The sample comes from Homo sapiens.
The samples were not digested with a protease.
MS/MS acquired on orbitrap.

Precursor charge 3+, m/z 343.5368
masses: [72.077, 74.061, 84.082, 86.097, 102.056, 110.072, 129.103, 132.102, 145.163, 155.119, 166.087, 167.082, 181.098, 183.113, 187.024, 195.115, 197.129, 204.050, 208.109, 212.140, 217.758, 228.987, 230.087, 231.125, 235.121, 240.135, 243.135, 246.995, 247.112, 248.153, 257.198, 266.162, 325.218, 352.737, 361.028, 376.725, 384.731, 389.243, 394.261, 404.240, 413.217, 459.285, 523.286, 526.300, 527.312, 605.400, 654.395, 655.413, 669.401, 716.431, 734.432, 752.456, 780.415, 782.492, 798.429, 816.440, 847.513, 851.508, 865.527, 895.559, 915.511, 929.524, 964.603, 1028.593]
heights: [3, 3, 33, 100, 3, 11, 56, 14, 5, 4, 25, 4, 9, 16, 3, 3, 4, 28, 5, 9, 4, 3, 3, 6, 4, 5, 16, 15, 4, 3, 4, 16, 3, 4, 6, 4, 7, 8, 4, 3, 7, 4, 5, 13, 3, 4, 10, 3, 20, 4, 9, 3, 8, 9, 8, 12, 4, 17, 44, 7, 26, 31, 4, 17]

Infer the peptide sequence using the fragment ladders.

For the precursor at m/z 343.5368 in charge state 3+, the neutral mass is 1027.589 Da.

Reading the y ions from the C-terminus, with water plus a proton (19.018) as the start:
y1 132.102: +113.084 = L/I
y3 389.243: +257.141 = a gap, perhaps E + K, or R + T
y4 526.300: +137.057 = H
y5 654.395: +128.095 = K
y6 782.492: +128.097 = K
y7 929.524: +147.032 = M(+15.99)
What remains between the final y ion and the whole peptide (MH+)? 99.07 = V

So far the sequence reads VM(+15.99)KKH(257.141 Da)L, with masses in place of the unread parts. L is written for L/I.

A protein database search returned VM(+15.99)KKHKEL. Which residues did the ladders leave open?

257.141 = KE (calculated 257.138)
The whole peptide comes to 1027.585 Da, against 1027.589 measured.

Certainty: very high, 99%
Annotated peaks: 132.102 [y1], 389.243 [y3], 526.300 [y4], 654.395 [y5], 782.492 [y6], 929.524 [y7], 247.112 [b2], 384.731 [b6++], 243.135 [y2-H2O], 865.527 [y7-CH4SO], 183.113 [b2-CH4SO], 1028.593 [p], 84.082 [Imm-K-NH3], 86.097 [Imm-L/I], 102.056 [Imm-E], 110.072 [Imm-H]